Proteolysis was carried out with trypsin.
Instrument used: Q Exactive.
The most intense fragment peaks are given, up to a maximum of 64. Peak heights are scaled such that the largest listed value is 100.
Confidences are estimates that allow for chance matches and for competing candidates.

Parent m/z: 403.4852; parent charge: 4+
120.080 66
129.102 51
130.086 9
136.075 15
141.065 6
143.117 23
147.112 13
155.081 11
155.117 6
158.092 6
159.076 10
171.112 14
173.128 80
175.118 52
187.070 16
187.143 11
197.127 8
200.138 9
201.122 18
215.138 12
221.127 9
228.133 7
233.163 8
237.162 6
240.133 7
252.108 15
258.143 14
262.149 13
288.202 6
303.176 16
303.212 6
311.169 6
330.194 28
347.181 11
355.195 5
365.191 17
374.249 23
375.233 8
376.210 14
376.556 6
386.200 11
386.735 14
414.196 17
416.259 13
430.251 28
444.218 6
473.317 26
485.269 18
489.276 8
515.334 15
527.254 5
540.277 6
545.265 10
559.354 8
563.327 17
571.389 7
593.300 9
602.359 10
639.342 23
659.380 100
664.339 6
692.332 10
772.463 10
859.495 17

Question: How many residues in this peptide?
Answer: Residue count: 16.

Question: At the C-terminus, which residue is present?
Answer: That is arginine (R).

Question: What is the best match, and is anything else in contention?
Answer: {"VKGEAPGLSIGEVAKR": 0.99}

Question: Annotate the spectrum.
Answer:
| m/z | ion |
|---|---|
| 175.118 | y1 |
| 303.212 | y2 |
| 374.249 | y3 |
| 473.317 | y4 |
| 237.162 | y4^2 |
| 602.359 | y5 |
| 659.380 | y6 |
| 330.194 | y6^2 |
| 772.463 | y7 |
| 386.735 | y7^2 |
| 859.495 | y8 |
| 430.251 | y8^2 |
| 485.269 | b5 |
| 639.342 | b7 |
| 158.092 | y1-NH3 |
| 311.169 | b7-H2O^2 |
| 240.133 | int GLS-H2O |
| 258.143 | int GLS |
| 355.195 | int PGLS |
| 386.200 | int KGEA |

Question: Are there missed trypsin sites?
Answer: 2, after K2 and K15.

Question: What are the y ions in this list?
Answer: y1, y2, y3, y4, y5, y6, y7 and y8.